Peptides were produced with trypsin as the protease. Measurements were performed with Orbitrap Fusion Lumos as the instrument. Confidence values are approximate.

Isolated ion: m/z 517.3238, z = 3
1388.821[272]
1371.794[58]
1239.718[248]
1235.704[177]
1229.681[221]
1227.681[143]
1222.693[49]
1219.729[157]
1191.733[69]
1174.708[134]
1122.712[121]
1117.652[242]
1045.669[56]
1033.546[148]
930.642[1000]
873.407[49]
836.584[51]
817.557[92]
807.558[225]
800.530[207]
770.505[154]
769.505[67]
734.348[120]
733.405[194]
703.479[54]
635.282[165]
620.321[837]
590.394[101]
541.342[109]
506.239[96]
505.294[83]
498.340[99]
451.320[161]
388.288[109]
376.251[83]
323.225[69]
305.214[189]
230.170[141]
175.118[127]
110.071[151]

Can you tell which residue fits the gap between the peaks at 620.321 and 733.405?
A gap of 113.084 fits leucine or isoleucine (L/I), residue mass 113.084.

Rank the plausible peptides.
1. [+304.2071]-AEDLPLRK[+304.2071], 0.99

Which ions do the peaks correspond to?
305.21  cleaved tag
376.25  b1
451.32  y1
505.29  b2
590.39  y2-NH3
620.32  b3
703.48  y3-NH3
733.41  b4
800.53  y4-NH3
817.56  y4
930.64  y5
1045.67  y6
1174.71  y7

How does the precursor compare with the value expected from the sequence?
Theoretical m/z = 517.3234, thus error = +0.7 ppm.

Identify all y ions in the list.
y1, y4, y5, y6 and y7.

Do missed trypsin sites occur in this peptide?
1, C-terminal to R7.